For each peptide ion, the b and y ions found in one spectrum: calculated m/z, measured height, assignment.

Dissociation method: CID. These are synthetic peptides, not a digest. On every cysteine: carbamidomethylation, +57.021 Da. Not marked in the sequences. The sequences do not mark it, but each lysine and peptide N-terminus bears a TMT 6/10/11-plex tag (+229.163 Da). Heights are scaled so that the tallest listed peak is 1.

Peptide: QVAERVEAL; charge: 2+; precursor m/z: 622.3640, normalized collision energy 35
203.1390 [0.02][y2] 358.2288 [0.24][b1] 358.7005 [0.04][y6^2] 407.2426 [0.28][b5^2] 456.7769 [0.06][b6^2]
457.2972 [0.22][b2] 521.2982 [1.00][b7^2] 528.3343 [0.18][b3] 556.8167 [0.24][b8^2] 587.3511 [0.20][y5]
657.3769 [0.25][b4] 716.3937 [0.04][y6] 787.4308 [0.20][y7] 813.4780 [0.01][b5] 886.4993 [0.31][y8]
1041.5890 [0.02][b7]

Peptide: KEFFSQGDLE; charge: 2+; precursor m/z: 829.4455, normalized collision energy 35
549.3234 [0.04][b5^2] 587.4281 [0.03][b1] 613.3527 [0.07][b6^2] 641.8635 [0.04][b7^2] 648.2835 [0.01][y6]
699.3769 [1.00][b8^2] 716.4707 [0.04][b2] 755.9189 [0.17][b9^2] 863.5391 [0.03][b3] 1010.6075 [0.05][b4]
1097.6395 [0.03][b5] 1225.6981 [0.01][b6]

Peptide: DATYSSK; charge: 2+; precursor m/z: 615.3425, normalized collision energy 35
345.1971 [0.92][b1] 376.2757 [0.37][y1] 407.7290 [0.01][y5^2] 416.2343 [0.47][b2] 443.2476 [0.01][y6^2]
463.3078 [0.42][y2] 517.2819 [0.61][b3] 550.3398 [0.82][y3] 680.3453 [0.41][b4] 713.4031 [0.85][y4]
767.3773 [0.30][b5] 814.4508 [0.85][y5] 854.4093 [0.16][b6] 885.4879 [1.00][y6]

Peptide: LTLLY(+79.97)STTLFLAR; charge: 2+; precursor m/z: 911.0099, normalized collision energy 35
343.2543 [0.22][b1] 359.2401 [0.10][y3] 360.7238 [0.06][y6^2] 411.2476 [0.03][y7^2] 444.3019 [0.46][b2]
506.3085 [0.59][y4] 557.3860 [1.00][b3] 619.3926 [0.56][y5] 632.8205 [0.04][y10^2] 670.4701 [0.47][b4]
689.3625 [0.06][y11^2] 720.4403 [0.11][y6] 739.8864 [0.03][y12^2] 821.4880 [0.96][y7] 1000.5317 [0.09][b6]
1101.5795 [0.03][b7] 1151.5497 [0.48][y9] 1202.6271 [0.02][b8] 1264.6337 [0.57][y10] 1315.7112 [0.14][b9]
1377.7178 [0.73][y11] 1462.7795 [0.22][b10] 1478.7655 [0.88][y12] 1575.8636 [0.12][b11] 1646.9008 [0.27][b12]

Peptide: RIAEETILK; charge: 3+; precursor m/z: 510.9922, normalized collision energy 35
193.6393 [0.03][b1^2] 245.1835 [0.02][y2^2] 250.1813 [0.02][b2^2] 285.6999 [0.04][b3^2] 350.2212 [0.30][b4^2]
376.2757 [0.54][y1] 386.2713 [0.02][b1] 414.7425 [0.59][b5^2] 465.2663 [0.35][b6^2] 481.2920 [0.01][y6^2]
489.3598 [1.00][y2] 499.3554 [0.05][b2] 521.8083 [0.26][b7^2] 570.3925 [0.02][b3] 578.3504 [0.15][b8^2]
602.4438 [0.22][y3] 699.4351 [0.04][b4] 703.4915 [0.26][y4] 828.4777 [0.05][b5] 832.5341 [0.08][y5]
929.5254 [0.09][b6] 1042.6094 [0.06][b7] 1155.6935 [0.03][b8]